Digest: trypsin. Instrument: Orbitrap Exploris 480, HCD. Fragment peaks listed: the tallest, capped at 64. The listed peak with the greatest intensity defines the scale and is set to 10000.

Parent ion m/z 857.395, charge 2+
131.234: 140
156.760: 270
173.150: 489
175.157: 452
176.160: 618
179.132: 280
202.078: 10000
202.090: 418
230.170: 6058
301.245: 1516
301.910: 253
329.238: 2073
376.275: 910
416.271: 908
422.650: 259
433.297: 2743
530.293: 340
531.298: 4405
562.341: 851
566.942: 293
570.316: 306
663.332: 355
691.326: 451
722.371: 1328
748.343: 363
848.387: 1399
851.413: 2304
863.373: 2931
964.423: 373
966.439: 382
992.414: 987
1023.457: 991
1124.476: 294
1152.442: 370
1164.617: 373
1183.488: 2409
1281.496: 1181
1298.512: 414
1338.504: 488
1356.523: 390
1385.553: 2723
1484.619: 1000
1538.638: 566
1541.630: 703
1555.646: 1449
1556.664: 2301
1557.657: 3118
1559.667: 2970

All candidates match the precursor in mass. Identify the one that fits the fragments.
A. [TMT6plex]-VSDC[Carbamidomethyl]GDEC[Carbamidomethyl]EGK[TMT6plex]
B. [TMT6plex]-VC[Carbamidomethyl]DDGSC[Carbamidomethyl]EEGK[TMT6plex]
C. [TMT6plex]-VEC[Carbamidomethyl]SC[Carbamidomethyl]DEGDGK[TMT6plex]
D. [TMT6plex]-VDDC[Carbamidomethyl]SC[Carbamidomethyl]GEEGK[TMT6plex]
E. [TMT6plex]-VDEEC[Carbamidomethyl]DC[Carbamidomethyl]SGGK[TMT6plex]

A
Compare the matched b and y ions: 20 for A, 10 for B, 6 for C, 8 for D and 6 for E.

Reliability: 0.99
Peak labels: 230.170 cleaved tag, 531.298 b_3, 863.373 b_6, 433.297 y_2, 1385.553 y_10, 1183.488 y_8, 851.413 y_5, 329.238 b_1, 301.245 a_1, 848.387 p-H2O++, 722.371 y_4, 1281.496 b_9, 1023.457 y_7, 992.414 b_7, 376.275 y_1, 416.271 b_2, 562.341 y_3, 1338.504 b_10, 691.326 b_4, 1298.512 y_9, 966.439 y_6, 964.423 a_7, 1152.442 b_8, 748.343 b_5, 663.332 a_4